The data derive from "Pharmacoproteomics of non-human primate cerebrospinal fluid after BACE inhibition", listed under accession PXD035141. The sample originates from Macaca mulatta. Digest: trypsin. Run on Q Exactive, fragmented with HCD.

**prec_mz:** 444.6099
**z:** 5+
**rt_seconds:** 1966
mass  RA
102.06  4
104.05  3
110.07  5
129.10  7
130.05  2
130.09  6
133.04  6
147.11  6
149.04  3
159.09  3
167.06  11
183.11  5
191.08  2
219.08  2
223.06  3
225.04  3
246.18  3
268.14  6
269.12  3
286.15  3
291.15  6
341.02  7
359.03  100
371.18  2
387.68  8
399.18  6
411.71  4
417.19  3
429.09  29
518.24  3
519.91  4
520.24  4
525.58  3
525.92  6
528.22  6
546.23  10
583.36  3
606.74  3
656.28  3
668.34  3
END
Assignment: ERMEVC(+57.02)ENHQHWHTVVK
Estimated probability: 0.90
Alternative assignments: none
Elemental formula: C94H143N31O28S2; Intensity explained: 32%; Backbone bonds with an ion: 7 of 16; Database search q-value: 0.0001; Measured neutral mass: 2218.013 Da
Peak annotations: {"102.06": "a1", "104.05": "M immonium", "110.07": "H immonium", "129.10": "y1-H2O", "130.09": "y1-NH3", "133.04": "C(cam) immonium", "147.11": "y1", "159.09": "W immonium", "246.18": "y2", "268.14": "b2-H2O", "269.12": "b2-NH3", "286.15": "b2", "399.18": "b3-H2O", "417.19": "b3", "518.24": "a4", "525.58": "y12+++", "525.92": "y12+++ 13C", "528.22": "b4-H2O", "546.23": "b4", "583.36": "y5"}